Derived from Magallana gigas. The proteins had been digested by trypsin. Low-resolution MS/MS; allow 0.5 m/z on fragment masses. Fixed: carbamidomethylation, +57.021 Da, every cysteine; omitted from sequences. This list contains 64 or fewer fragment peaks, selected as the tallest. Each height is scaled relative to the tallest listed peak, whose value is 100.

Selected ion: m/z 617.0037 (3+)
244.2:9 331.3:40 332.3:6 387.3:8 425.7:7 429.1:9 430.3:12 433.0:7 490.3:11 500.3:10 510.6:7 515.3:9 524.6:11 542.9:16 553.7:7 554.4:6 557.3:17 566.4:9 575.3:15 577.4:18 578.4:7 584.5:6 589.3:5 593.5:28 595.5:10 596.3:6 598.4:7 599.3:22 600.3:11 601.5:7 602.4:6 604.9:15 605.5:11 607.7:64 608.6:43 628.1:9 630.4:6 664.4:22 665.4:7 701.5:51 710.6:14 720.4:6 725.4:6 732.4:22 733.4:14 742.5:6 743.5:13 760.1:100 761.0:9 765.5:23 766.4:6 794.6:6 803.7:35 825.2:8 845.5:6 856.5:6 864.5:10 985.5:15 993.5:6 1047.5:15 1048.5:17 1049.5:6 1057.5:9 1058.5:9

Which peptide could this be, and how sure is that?
1. LSDAGLSVIEVTSFVSPK: 0.99

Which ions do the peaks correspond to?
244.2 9 y2
331.3 40 y3
332.3 6 unknown
387.3 8 b4
425.7 7 unknown
429.1 9 b9++
430.3 12 y4
433.0 7 unknown
490.3 11 unknown
500.3 10 unknown
510.6 7 unknown
515.3 9 unknown
524.6 11 unknown
542.9 16 b11++
553.7 7 unknown
554.4 6 unknown
557.3 17 b6
566.4 9 unknown
575.3 15 unknown
577.4 18 y5
578.4 7 y5 iso1
584.5 6 b12-H2O++
589.3 5 unknown
593.5 28 b12++
595.5 10 unknown
596.3 6 unknown
598.4 7 unknown
599.3 22 unknown
600.3 11 unknown
601.5 7 unknown
602.4 6 unknown
604.9 15 unknown
605.5 11 unknown
607.7 64 unknown
608.6 43 unknown
628.1 9 b13-H2O++
630.4 6 unknown
664.4 22 y6
665.4 7 y6 iso1
701.5 51 b14-H2O++
710.6 14 b14++
720.4 6 unknown
725.4 6 b8-H2O
732.4 22 unknown
733.4 14 unknown
742.5 6 unknown
743.5 13 b8
760.1 100 b15++
761.0 9 unknown
765.5 23 y7
766.4 6 y7 iso1
794.6 6 b16-H2O++
803.7 35 b16++
825.2 8 y16++
845.5 6 unknown
856.5 6 b9
864.5 10 y8
985.5 15 b10
993.5 6 y9
1047.5 15 unknown
1048.5 17 unknown
1049.5 6 unknown
1057.5 9 unknown
1058.5 9 unknown

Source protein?
hydroxymethylglutaryl-CoA lyase (A0A8W8N611), residues 64 to 81; number of other genes with the same peptide: 2.

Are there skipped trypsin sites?
There are none.

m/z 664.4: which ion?
The peak at m/z 664.4 belongs to y6, i.e. the last 6 residues (SFVSPK), charge 1+.